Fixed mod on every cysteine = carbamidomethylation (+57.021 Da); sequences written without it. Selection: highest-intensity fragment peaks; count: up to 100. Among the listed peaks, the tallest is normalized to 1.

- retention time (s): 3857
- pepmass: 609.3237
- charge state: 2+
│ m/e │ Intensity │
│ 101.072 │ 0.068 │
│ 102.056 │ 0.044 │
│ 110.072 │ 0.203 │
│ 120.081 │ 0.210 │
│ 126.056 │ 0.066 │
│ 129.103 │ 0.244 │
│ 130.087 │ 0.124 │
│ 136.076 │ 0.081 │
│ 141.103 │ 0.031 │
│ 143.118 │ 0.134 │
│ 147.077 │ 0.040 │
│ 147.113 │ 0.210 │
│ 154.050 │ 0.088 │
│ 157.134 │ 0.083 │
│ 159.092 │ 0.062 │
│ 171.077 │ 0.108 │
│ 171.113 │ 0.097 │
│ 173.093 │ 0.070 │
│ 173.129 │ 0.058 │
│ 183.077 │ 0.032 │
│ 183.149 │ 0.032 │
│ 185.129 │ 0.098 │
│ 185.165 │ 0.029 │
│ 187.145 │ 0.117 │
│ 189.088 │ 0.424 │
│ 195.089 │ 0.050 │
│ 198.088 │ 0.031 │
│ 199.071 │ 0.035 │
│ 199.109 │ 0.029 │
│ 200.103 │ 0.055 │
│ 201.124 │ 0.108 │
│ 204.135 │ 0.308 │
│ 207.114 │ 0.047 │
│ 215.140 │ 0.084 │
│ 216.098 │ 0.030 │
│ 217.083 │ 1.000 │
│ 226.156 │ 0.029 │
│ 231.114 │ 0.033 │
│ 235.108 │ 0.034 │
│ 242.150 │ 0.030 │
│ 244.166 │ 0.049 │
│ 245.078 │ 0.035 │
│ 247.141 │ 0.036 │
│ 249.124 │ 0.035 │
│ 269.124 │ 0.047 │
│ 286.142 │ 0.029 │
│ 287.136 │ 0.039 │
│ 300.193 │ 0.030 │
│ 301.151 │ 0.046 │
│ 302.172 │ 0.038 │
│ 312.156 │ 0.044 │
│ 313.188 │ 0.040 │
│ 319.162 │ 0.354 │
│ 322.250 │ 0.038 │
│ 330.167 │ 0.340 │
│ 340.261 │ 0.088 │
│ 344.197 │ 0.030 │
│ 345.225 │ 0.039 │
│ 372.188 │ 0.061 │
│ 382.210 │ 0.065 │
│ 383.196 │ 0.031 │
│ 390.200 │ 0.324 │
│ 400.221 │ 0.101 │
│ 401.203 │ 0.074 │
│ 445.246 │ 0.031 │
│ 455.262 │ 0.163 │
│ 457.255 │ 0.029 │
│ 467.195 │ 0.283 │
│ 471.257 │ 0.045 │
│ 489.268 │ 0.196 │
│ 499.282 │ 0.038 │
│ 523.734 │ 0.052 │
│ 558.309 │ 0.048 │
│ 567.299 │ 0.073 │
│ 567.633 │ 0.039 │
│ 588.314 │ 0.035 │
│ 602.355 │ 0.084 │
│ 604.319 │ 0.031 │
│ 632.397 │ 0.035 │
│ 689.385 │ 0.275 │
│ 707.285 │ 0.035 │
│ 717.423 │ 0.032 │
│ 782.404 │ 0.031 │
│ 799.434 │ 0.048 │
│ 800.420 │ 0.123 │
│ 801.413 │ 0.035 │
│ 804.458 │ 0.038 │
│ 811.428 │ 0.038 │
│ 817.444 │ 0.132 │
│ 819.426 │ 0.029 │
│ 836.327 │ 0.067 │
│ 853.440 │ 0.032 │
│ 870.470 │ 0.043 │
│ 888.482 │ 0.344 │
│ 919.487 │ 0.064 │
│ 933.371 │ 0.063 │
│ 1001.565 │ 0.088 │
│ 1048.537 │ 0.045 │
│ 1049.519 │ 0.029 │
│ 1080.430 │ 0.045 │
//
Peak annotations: 147.113 (y1 +K), 204.135 (y2 +G), 319.162 (y3 +N(deam)), 390.200 (y4 +A), 489.268 (y5 +V), 602.355 (y6 +I), 689.385 (y7 +S), 817.444 (y8 +Q), 888.482 (y9 +A), 1001.565 (y10 +I), 217.083 (b2 +SE), 330.167 (b3 +I), 401.203 (b4 +A), 129.103 (y1-H2O), 130.087 (y1-NH3), 301.151 (y3-H2O), 372.188 (y4-H2O), 799.434 (y8-H2O), 800.420 (y8-NH3), 400.221 (y8-H2O 2+), 870.470 (y9-H2O), 199.071 (b2-H2O), 312.156 (b3-H2O), 383.196 (b4-H2O), 811.428 (b8-NH3), 189.088 (a2), 302.172 (a3), 143.118 (internal VA-CO), 157.134 (internal IA-CO), 171.113 (internal VA), 173.129 (internal SI-CO), 185.129 (internal IA), 198.088 (internal QS-H2O), 200.103 (internal AQ), 201.124 (internal SI), 216.098 (internal QS), 269.124 (internal AQS-H2O), 286.142 (internal VAN(deam)), 287.136 (internal AQS), 300.193 (internal SIV), 313.188 (internal IAQ), 101.072 (imm Q), 102.056 (imm E)
Top candidate: SEIAQSIVAN(deam)GK
Confidence: 99%
Could also be: n/a
PTMs: deamidation on N10 | Theoretical neutral mass: 1216.6299 Da | Error: +2.4 ppm | Bond coverage: 10 of 11 | Protein: Fructose-bisphosphate aldolase B (ALDOB, P05062) | Species: Homo sapiens | Observed mass: 1216.633 Da

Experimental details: Sample organism: Homo sapiens. Proteins analysed by LC-MS/MS on a Q Exactive. Sample details: method: Q Exactive, LC-MS/MS. Precursor fragmentation: HCD.